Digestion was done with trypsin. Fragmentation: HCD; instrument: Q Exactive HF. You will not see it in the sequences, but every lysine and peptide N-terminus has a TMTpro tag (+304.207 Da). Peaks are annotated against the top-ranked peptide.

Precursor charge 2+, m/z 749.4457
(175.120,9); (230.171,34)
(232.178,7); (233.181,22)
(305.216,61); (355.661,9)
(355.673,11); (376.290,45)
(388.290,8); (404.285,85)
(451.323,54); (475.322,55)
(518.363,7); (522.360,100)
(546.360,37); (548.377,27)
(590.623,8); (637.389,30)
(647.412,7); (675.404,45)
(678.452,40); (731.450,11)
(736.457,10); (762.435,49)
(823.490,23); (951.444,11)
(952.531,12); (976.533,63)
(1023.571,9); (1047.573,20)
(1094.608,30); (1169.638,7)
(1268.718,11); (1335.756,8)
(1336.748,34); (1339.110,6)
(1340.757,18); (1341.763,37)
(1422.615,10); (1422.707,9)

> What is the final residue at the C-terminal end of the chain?
Residue: lysine (K).

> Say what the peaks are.
y1 +K = 451.323, y2 +A = 522.360, y3 +D = 637.389, y4 +V = 736.457, y5 +S = 823.490, y6 +E = 952.531, y7 +A = 1023.571, y8 +A = 1094.608, b1 +V = 404.285, b2 +A = 475.322, b3 +A = 546.360, b4 +E = 675.404, b5 +S = 762.435, b7 +VD = 976.533, b8 +A = 1047.573, a1 = 376.290, a3 = 518.363, a4 = 647.412, intact tag = 305.216

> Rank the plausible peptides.
VAAESVDAK
Confidence in the match: 99%

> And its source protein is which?
Cdc42-interacting protein 4 (Trip10, Q8CJ53), residues 254 to 262.

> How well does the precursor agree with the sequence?
The calculated m/z comes out at 749.4421, for an error of +4.9 ppm.

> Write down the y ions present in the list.
y1, y2, y3, y4, y5, y6, y7 and y8.

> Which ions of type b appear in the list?
b1, b2, b3, b4, b5, b7 and b8.